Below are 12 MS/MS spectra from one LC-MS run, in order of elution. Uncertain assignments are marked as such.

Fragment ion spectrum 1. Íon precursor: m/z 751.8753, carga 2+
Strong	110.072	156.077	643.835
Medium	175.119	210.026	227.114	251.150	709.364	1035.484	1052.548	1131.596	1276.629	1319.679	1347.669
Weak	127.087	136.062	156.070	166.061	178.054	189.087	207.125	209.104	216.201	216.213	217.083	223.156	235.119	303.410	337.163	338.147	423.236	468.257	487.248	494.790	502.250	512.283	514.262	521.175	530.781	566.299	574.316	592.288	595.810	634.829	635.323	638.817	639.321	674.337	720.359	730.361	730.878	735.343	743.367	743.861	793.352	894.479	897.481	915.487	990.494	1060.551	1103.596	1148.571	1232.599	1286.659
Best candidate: SEPHGERLELQAH
Confidence: 0.99
Fragment ions:
m/z 156.08: y1
m/z 227.11: y2
m/z 468.26: y4
m/z 1052.55: y9
m/z 1286.66: y11
m/z 643.84: y11 2+
m/z 217.08: b2
m/z 793.35: b7
m/z 1035.48: b9
m/z 1148.57: b10
m/z 1276.63: b11
m/z 638.82: b11 2+
m/z 1347.67: b12
m/z 674.34: b12 2+
m/z 209.10: y2-H2O
m/z 337.16: y3-H2O
m/z 338.15: y3-NH3
m/z 634.83: y11-H2O 2+
m/z 635.32: y11-NH3 2+
m/z 189.09: a2
m/z 1319.68: a12
m/z 207.13: int PH-CO
m/z 235.12: int PH
m/z 110.07: Imm-H
m/z 639.32: b11 2+ isotope

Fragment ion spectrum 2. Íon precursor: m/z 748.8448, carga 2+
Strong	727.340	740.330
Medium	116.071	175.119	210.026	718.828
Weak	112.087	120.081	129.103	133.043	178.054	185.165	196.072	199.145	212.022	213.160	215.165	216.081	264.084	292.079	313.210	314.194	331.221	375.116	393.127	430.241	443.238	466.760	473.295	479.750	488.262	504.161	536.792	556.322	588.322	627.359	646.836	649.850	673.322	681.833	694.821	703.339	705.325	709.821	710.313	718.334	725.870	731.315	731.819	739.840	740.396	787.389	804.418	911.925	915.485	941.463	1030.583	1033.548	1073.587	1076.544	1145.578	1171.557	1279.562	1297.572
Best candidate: C(cam)MTEK(carb)C(cam)AIERR
Confidence: 0.80
Fragment ions:
m/z 175.12: y1
m/z 331.22: y2
m/z 804.42: y6
m/z 488.26: y7 2+
m/z 292.08: b2
m/z 393.13: b3
m/z 313.21: y2-H2O
m/z 314.19: y2-NH3
m/z 443.24: y3-NH3
m/z 556.32: y4-NH3
m/z 627.36: y5-NH3
m/z 787.39: y6-NH3
m/z 479.75: y7-NH3 2+
m/z 375.12: b3-H2O
m/z 504.16: b4-H2O
m/z 133.04: a1
m/z 264.08: a2
m/z 739.84: prec-H2O 2+
m/z 740.33: prec-NH3 2+
m/z 112.09: Imm-R-NH3

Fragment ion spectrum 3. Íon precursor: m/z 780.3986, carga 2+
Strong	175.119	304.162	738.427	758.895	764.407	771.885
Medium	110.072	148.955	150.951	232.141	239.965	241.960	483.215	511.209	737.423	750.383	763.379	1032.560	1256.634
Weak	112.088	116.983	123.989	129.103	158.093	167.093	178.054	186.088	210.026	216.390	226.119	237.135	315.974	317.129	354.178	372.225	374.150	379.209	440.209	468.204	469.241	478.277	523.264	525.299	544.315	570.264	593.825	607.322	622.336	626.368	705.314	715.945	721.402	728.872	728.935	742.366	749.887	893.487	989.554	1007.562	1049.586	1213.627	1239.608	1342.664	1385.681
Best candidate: (carb)-AAMGHPLLRHEER
Confidence: 0.85
Fragment ions:
m/z 175.12: y1
m/z 304.16: y2
m/z 570.26: y4
m/z 1049.59: y8
m/z 525.30: y8 2+
m/z 593.83: y9 2+
m/z 622.34: y10 2+
m/z 186.09: b2
m/z 317.13: b3
m/z 374.15: b4
m/z 511.21: b5
m/z 1256.63: b11
m/z 1385.68: b12
m/z 1032.56: y8-NH3
m/z 1239.61: b11-NH3
m/z 158.09: a2
m/z 483.22: a5
m/z 771.89: prec-NH3 2+
m/z 110.07: Imm-H
m/z 112.09: Imm-R-NH3

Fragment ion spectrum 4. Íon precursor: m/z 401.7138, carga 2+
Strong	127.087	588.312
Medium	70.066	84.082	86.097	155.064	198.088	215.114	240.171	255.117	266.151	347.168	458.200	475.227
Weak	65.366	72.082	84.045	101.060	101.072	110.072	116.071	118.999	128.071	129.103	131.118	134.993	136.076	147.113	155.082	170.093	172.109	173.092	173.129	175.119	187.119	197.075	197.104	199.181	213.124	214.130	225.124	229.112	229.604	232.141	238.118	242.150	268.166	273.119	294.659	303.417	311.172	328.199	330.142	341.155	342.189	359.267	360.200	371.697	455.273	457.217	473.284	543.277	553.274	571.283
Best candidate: not identified

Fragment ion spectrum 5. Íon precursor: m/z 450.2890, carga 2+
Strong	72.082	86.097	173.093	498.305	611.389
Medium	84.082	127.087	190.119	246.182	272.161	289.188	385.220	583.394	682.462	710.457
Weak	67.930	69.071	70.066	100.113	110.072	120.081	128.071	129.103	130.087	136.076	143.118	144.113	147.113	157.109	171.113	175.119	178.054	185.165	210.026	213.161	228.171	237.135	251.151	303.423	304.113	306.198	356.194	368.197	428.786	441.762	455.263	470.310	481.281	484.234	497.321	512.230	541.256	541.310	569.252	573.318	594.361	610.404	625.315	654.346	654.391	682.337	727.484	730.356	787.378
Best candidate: no peptide assigned

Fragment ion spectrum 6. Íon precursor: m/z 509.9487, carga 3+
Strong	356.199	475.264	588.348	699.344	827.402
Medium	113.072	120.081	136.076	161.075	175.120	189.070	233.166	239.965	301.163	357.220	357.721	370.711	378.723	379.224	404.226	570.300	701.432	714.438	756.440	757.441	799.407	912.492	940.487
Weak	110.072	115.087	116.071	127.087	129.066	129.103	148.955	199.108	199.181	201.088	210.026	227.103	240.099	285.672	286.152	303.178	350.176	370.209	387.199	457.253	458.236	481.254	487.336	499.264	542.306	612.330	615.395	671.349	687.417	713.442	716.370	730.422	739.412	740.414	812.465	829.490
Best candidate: (carb)-TRPTAEQIIATQR
Confidence: 0.85
Fragment ions:
m/z 175.12: y1
m/z 303.18: y2
m/z 404.23: y3
m/z 475.26: y4
m/z 588.35: y5
m/z 701.43: y6
m/z 829.49: y7
m/z 301.16: b2
m/z 499.26: b4
m/z 570.30: b5
m/z 699.34: b6
m/z 350.18: b6 2+
m/z 827.40: b7
m/z 940.49: b8
m/z 286.15: y2-NH3
m/z 387.20: y3-NH3
m/z 457.25: y4-H2O
m/z 458.24: y4-NH3
m/z 285.67: y5-H2O 2+
m/z 812.47: y7-NH3
m/z 481.25: b4-H2O
m/z 542.31: a5
m/z 671.35: a6
m/z 799.41: a7
m/z 912.49: a8
m/z 199.11: int PT
m/z 201.09: int AE

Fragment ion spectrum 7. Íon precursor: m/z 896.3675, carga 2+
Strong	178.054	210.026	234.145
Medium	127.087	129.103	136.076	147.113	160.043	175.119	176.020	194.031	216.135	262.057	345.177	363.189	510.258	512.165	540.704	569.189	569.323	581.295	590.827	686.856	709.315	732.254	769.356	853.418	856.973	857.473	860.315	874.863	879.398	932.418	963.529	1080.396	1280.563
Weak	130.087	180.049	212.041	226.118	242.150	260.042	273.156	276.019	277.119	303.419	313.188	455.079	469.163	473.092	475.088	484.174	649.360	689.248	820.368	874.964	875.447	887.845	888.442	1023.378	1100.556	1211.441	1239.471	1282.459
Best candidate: (carb)-GGGC(cam)HGYQYGMAFESK
Confidence: 0.65
Fragment ions:
m/z 147.11: y1
m/z 234.15: y2
m/z 363.19: y3
m/z 510.26: y4
m/z 581.30: y5
m/z 769.36: y7
m/z 932.42: y8
m/z 1280.56: y11
m/z 709.32: y12 2+
m/z 512.17: b5
m/z 569.19: b6
m/z 732.25: b7
m/z 860.32: b8
m/z 1023.38: b9
m/z 1080.40: b10
m/z 540.70: b10 2+
m/z 1211.44: b11
m/z 129.10: y1-H2O
m/z 130.09: y1-NH3
m/z 216.14: y2-H2O
m/z 345.18: y3-H2O
m/z 484.17: a5
m/z 887.85: prec-NH3 2+
m/z 136.08: Imm-Y

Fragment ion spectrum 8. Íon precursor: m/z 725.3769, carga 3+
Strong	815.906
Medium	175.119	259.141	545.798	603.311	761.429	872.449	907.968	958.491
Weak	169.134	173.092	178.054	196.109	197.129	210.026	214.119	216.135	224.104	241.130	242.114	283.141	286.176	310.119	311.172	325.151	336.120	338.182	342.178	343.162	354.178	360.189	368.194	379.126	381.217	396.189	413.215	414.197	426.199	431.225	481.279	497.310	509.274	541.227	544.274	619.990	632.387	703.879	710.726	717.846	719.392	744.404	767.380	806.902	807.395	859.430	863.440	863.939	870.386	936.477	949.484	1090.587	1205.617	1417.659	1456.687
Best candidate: SK(carb)TALPVNDDTLDESTLRR
Confidence: 0.50
Next best: (carb)-SKTALPVNDDTLDESTLRR [0.35]
Fragment ions, assuming the first:
m/z 175.12: y1
m/z 632.39: y5
m/z 761.43: y6
m/z 381.22: y6 2+
m/z 1090.59: y9
m/z 545.80: y9 2+
m/z 1205.62: y10
m/z 603.31: y10 2+
m/z 717.85: y12 2+
m/z 767.38: y13 2+
m/z 815.91: y14 2+
m/z 872.45: y15 2+
m/z 907.97: y16 2+
m/z 958.49: y17 2+
m/z 259.14: b2
m/z 360.19: b3
m/z 431.23: b4
m/z 744.40: y6-NH3
m/z 859.43: y7-NH3
m/z 1417.66: y12-NH3
m/z 806.90: y14-H2O 2+
m/z 807.40: y14-NH3 2+
m/z 863.44: y15-H2O 2+
m/z 863.94: y15-NH3 2+
m/z 949.48: y17-H2O 2+
m/z 241.13: b2-H2O
m/z 242.11: b2-NH3
m/z 342.18: b3-H2O
m/z 343.16: b3-NH3
m/z 413.22: b4-H2O
m/z 414.20: b4-NH3
m/z 169.13: int PV-CO
m/z 173.09: int TA
m/z 197.13: int PV
m/z 214.12: int VN
m/z 286.18: int TAL
m/z 311.17: int PVN
m/z 426.20: int PVND
m/z 541.23: int PVNDD

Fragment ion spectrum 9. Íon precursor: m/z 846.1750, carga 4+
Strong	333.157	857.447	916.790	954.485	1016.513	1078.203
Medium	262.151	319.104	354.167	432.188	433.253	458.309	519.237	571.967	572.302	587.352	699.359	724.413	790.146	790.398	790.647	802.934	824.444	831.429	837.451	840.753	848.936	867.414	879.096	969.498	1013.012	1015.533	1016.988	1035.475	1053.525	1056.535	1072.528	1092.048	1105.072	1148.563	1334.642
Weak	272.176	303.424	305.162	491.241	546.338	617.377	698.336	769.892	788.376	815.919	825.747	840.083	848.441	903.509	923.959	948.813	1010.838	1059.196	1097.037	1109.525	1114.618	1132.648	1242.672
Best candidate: FGQWILDTARAEYDQRWLDYQHEIGLR with an M+2 precursor
Confidence: 0.90
Fragment ions:
m/z 458.31: y4
m/z 587.35: y5
m/z 724.41: y6
m/z 1015.53: y8
m/z 857.45: y13 2+
m/z 571.97: y13 3+
m/z 840.75: y20 3+
m/z 879.10: y21 3+
m/z 916.79: y22 3+
m/z 954.49: y23 3+
m/z 1016.51: y24 3+
m/z 1059.20: y25 3+
m/z 1078.20: y26 3+
m/z 333.16: b3
m/z 519.24: b4
m/z 848.44: y13-H2O 2+
m/z 848.94: y13-NH3 2+
m/z 305.16: a3
m/z 491.24: a4
m/z 572.30: y13 3+ isotope

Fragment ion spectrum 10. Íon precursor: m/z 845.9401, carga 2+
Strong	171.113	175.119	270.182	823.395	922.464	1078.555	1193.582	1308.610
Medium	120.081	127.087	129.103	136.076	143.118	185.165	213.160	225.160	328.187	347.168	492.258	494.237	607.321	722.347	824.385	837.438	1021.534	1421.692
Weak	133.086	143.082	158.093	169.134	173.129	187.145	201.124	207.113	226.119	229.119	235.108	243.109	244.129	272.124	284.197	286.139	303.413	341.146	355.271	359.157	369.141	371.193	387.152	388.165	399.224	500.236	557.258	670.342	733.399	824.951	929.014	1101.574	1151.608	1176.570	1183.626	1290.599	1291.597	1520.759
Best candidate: VAVLDN(deam)GVVTDLFGDR
Confidence: 0.99
Fragment ions:
m/z 175.12: y1
m/z 347.17: y3
m/z 494.24: y4
m/z 607.32: y5
m/z 722.35: y6
m/z 823.40: y7
m/z 922.46: y8
m/z 1021.53: y9
m/z 1078.56: y10
m/z 1193.58: y11
m/z 1308.61: y12
m/z 1421.69: y13
m/z 1520.76: y14
m/z 171.11: b2
m/z 270.18: b3
m/z 670.34: b7
m/z 158.09: y1-NH3
m/z 1290.60: y12-H2O
m/z 143.12: a2
m/z 173.13: int VT-CO
m/z 185.17: int VL-CO
m/z 201.12: int VT
m/z 213.16: int VL
m/z 229.12: int LD
m/z 272.12: int N(deam)GV
m/z 284.20: int AVL
m/z 328.19: int VLD
m/z 371.19: int N(deam)GVV
m/z 387.15: int DN(deam)GV
m/z 399.22: int AVLD
m/z 120.08: Imm-F
m/z 1291.60: y12-H2O isotope

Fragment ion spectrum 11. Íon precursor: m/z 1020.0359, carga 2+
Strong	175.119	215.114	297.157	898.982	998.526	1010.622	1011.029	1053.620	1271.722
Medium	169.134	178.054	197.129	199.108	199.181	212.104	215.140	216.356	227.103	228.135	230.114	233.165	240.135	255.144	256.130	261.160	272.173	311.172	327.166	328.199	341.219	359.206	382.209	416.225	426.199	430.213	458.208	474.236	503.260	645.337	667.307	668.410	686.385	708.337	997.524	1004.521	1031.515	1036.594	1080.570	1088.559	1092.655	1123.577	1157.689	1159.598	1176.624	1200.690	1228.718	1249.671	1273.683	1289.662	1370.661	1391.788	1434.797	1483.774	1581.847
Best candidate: MPTGAFYAFPNVAGVLGK(carb)R
Confidence: 0.30
Fragment ions:
m/z 175.12: y1
m/z 1053.62: y10
m/z 1200.69: y11
m/z 1271.72: y12
m/z 1434.80: y13
m/z 1581.85: y14
m/z 458.21: b5
m/z 1036.59: y10-NH3
m/z 430.21: a5
m/z 1011.03: prec-H2O 2+
m/z 212.10: int TGA-H2O
m/z 228.14: int VAG
m/z 230.11: int TGA
m/z 256.13: int PTG
m/z 311.17: int PNV
m/z 327.17: int PTGA
m/z 341.22: int AGVL
m/z 382.21: int PNVA
m/z 474.24: int PTGAF

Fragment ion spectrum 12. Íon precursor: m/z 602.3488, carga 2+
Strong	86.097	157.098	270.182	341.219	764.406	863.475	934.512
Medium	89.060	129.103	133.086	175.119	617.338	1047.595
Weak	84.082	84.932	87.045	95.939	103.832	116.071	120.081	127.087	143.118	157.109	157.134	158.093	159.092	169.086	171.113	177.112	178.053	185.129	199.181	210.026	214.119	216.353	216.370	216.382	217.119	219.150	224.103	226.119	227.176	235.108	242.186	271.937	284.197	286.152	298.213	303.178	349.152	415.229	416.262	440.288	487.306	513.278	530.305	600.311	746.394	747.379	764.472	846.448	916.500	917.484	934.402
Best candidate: (carb)-LLAVFSNLQR
Confidence: 0.90
Fragment ions:
m/z 175.12: y1
m/z 303.18: y2
m/z 416.26: y3
m/z 530.31: y4
m/z 617.34: y5
m/z 764.41: y6
m/z 863.48: y7
m/z 934.51: y8
m/z 1047.60: y9
m/z 157.10: b1
m/z 270.18: b2
m/z 341.22: b3
m/z 440.29: b4
m/z 157.11: y1-H2O
m/z 158.09: y1-NH3
m/z 286.15: y2-NH3
m/z 513.28: y4-NH3
m/z 600.31: y5-NH3
m/z 746.39: y6-H2O
m/z 747.38: y6-NH3
m/z 846.45: y7-NH3
m/z 916.50: y8-H2O
m/z 917.48: y8-NH3
m/z 129.10: a1
m/z 242.19: a2
m/z 143.12: int AV-CO
m/z 157.13: int LA-CO
m/z 171.11: int AV
m/z 185.13: int LA
m/z 235.11: int FS
m/z 284.20: int LAV
m/z 349.15: int FSN
m/z 86.10: Imm-L/I
m/z 120.08: Imm-F

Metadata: Sample from Candidatus Nitrospira inopinata. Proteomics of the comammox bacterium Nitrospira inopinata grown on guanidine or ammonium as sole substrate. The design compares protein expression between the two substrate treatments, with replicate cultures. Cells lysed in urea/thiourea, reduced with DTT, alkylated with iodoacetamide, trypsin digested, desalted on C18 ZipTips; nanoLC-MS on Q Exactive HF, Orbitrap MS 350-1550 m/z at 120,000 resolution. Digestion: trypsin. Fragment spectra were generated by HCD and measured on Q Exactive HF.